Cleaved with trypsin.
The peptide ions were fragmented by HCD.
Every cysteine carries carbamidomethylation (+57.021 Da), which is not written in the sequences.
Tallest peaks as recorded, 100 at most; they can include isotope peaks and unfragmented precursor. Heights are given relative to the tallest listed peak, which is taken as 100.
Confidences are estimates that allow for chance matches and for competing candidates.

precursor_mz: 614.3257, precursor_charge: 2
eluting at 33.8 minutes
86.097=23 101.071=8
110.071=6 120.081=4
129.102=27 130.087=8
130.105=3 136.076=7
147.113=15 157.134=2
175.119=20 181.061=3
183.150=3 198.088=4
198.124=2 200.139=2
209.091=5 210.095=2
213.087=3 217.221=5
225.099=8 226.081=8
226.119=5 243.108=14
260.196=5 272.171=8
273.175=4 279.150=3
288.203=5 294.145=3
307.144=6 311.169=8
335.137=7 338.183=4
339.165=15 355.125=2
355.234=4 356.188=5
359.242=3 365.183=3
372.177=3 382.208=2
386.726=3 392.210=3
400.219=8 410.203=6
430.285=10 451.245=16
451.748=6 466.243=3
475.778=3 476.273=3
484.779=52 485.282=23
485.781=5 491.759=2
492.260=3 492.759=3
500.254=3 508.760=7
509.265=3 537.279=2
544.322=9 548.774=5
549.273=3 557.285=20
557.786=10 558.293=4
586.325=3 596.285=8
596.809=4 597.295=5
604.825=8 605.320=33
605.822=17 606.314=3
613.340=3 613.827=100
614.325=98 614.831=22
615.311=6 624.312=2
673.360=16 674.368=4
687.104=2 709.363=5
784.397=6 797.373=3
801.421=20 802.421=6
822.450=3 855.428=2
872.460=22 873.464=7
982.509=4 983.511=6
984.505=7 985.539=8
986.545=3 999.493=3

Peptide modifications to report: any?
None to report.

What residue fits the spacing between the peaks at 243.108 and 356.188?
The spacing comes out at 113.080. That corresponds to leucine or isoleucine (L/I), residue mass 113.084.

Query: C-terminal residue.
Residue: arginine (R).

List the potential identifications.
QNLAQENAALR (0.99)

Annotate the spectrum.
| m/z | ion |
|---|---|
| 86.097 | immonium L/I |
| 101.071 | a1 |
| 175.119 | y1 |
| 225.099 | b2-H2O |
| 226.081 | b2-NH3 |
| 243.108 | b2 |
| 288.203 | y2 |
| 338.183 | b3-H2O |
| 339.165 | b3-NH3 |
| 356.188 | b3 |
| 359.242 | y3 |
| 392.210 | y7-H2O++ |
| 410.203 | b4-NH3 |
| 537.279 | b5-H2O |
| 544.322 | y5 |
| 605.320 | prec-H2O++ |
| 605.822 | prec-H2O++ iso1 |
| 614.325 | prec++ |
| 614.831 | prec++ iso1 |
| 673.360 | y6 |
| 674.368 | y6 iso1 |
| 784.397 | y7-NH3 |
| 801.421 | y7 |
| 802.421 | y7 iso1 |
| 855.428 | y8-NH3 |
| 872.460 | y8 |
| 873.464 | y8 iso1 |
| 985.539 | y9 |
| 986.545 | y9 iso1 |

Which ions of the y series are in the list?
y1, y2, y3, y5, y6, y7, y8 and y9.